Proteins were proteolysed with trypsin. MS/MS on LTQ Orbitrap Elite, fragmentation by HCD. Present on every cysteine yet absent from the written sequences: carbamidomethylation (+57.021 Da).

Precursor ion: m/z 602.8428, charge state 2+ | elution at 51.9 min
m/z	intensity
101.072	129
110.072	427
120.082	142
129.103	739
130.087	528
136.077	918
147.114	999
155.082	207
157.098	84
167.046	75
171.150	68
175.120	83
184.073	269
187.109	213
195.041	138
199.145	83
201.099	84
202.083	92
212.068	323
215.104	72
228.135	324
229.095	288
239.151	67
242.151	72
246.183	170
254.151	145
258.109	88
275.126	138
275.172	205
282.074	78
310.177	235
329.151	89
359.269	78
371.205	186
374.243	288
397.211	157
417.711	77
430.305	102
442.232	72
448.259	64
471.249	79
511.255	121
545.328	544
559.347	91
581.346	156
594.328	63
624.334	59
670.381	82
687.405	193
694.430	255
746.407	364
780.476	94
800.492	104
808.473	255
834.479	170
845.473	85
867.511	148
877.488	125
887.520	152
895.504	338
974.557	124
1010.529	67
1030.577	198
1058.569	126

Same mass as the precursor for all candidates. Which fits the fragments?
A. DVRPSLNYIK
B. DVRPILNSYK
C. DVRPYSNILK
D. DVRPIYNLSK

B, i.e. DVRPILNSYK. Matched b and y ions stand at 6 for A, 15 for B, 6 for C and 8 for D.

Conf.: 0.99
Peak annotations:
129.10	y1-18
130.09	y1-17
136.08	imm(Y)
147.11	y1
184.07	internal-NS-18
187.11	a2
202.08	internal-NS
215.10	b2
228.14	internal-LN
310.18	y2
371.21	b3
397.21	y3
448.26	b8^2+
511.26	y4
545.33	y9^2+
581.35	b5
594.33	precursor-17^2+
624.33	y5
694.43	b6
780.48	a7
808.47	b7
834.48	y7
867.51	a8
877.49	b8-18
895.50	b8
1030.58	a9
1058.57	b9
Another precursor seems to contribute: NNSSIQEALVK [z=2] - b2 229.10, y2 246.18, y3 359.27, y4 430.31, y5 559.35, y6 687.41, y7 800.49, y8 887.52, y9 974.56